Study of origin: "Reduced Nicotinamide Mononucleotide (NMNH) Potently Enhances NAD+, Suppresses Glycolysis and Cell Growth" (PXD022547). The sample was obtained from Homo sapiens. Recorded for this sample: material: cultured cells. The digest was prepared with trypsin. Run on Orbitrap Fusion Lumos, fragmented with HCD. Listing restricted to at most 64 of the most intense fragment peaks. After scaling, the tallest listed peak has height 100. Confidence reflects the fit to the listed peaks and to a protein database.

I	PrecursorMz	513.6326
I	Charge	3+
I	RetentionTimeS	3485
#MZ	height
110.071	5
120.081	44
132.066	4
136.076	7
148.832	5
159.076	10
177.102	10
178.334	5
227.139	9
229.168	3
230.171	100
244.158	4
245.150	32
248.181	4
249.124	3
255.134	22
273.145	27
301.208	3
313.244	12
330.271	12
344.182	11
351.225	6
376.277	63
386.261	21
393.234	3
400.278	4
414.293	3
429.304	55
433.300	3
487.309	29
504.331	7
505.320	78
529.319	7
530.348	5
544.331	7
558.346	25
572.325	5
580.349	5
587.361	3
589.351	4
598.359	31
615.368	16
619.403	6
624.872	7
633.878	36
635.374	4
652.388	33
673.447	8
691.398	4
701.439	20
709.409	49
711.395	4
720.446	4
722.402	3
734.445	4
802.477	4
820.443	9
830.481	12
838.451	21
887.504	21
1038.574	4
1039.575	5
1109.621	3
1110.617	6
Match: [TMT6plex]-SIAK[Lactyl]EGFEK[TMT6plex] (confidence 75%) / something else (confidence 25%)
Matched peaks: 230.171 [tag ion], 505.320 [y(2)], 376.277 [y(1)], 709.409 [y(4)], 120.081 [Imm-F], 652.388 [y(3)], 487.309 [y(2)-H2O], 838.451 [y(5)], 887.504 [b(6)], 701.439 [b(4)], 830.481 [b(5)], 820.443 [y(5)-H2O], 673.447 [a(4)], 351.225 [b(4)++], 244.158 [y(2)-H2O++], 691.398 [y(4)-H2O], 1038.574 [y(6)]